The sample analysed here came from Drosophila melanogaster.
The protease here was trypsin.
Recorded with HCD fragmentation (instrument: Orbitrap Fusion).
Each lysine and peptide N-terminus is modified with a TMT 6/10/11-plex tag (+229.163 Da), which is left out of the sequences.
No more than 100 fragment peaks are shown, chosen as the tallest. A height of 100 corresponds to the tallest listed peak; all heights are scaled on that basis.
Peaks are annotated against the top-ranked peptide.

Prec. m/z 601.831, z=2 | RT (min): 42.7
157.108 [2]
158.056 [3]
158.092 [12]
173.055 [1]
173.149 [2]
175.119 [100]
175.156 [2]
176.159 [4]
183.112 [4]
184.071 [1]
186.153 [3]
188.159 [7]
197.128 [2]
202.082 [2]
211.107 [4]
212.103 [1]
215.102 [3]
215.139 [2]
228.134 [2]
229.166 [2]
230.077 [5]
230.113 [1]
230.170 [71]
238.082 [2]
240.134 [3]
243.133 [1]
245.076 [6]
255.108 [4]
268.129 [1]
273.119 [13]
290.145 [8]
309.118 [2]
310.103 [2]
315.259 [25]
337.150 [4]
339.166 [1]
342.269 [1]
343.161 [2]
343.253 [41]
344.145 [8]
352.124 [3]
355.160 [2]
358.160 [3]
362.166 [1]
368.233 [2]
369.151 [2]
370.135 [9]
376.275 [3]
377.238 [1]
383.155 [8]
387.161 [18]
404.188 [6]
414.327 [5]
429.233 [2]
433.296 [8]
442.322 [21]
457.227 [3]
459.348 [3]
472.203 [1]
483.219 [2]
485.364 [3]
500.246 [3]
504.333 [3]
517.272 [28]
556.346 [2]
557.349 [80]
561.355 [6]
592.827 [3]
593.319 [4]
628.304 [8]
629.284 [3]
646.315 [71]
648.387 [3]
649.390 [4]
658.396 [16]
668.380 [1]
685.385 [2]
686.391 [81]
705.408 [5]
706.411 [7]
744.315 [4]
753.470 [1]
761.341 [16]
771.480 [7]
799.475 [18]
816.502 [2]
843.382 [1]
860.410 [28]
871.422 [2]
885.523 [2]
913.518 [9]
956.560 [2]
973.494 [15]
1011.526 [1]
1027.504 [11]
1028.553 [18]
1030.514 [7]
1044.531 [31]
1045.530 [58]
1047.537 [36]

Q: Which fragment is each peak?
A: y1 (175.119), y2 (290.145), y3 (404.188), y4 (517.272), y5 (646.315), y6 (761.341), y7 (860.410), b1 (343.253), b2 (442.322), b3 (557.349), b4 (686.391), b5 (799.475), b6 (913.518), b7 (1028.553), y1-H2O (157.108), y1-NH3 (158.092), y2-NH3 (273.119), y3-NH3 (387.161), y4-NH3 (500.246), y5-H2O (628.304), y5-NH3 (629.284), y6-NH3 (744.315), y7-NH3 (843.382), b4-H2O (668.380), b7-NH3 (1011.526), a1 (315.259), a2 (414.327), a4 (658.396), a5 (771.480), a6 (885.523), precursor-H2O++ (592.827), precursor-NH3++ (593.319), internal ND-CO (202.082), internal VD (215.102), internal EI-CO (215.139), internal IN (228.134), internal ND (230.077), internal EI (243.133), internal DE (245.076), internal IND (343.161), internal VDE (344.145), internal DEI (358.160), internal VDEI (457.227), internal DEIN (472.203), tag ion (230.170)

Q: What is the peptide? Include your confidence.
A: {"LVDEINDR": "99%"}

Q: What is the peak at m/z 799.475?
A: m/z 799.475 represents b5, namely the first 5 residues (LVDEI), charge 1+.

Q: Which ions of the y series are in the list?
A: y1, y2, y3, y4, y5, y6 and y7.

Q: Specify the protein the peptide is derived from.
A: Uncharacterized protein, isoform G (Dmel\CG12065, A0A6H2EDG9), residues 103 to 110.